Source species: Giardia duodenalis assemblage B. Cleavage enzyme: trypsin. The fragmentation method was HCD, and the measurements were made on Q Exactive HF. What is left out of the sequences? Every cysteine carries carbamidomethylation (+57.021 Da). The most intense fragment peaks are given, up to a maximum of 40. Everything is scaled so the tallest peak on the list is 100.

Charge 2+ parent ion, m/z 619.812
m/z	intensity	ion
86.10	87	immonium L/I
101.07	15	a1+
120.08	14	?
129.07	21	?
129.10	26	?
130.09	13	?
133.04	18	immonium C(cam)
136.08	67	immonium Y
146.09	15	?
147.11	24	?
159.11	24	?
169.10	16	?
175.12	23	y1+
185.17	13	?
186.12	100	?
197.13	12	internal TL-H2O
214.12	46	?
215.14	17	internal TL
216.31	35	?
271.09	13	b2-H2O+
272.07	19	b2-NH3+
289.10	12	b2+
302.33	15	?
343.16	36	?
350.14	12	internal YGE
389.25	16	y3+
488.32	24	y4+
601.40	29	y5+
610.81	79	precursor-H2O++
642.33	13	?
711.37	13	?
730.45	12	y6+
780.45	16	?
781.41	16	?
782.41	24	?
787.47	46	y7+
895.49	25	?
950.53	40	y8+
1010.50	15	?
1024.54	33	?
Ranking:
1) QCYGEIVTLR, probability 99%
PTMs: only the fixed ones
Chemical formula: C53H87N15O17S
Intensity explained: 49%
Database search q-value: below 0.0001
Protein: Vacuolar ATP synthase subunit B (QR46_0566, A0A132NZ60)
Location: 38-47
Species: Giardia duodenalis
Measured neutral mass: 1237.609 Da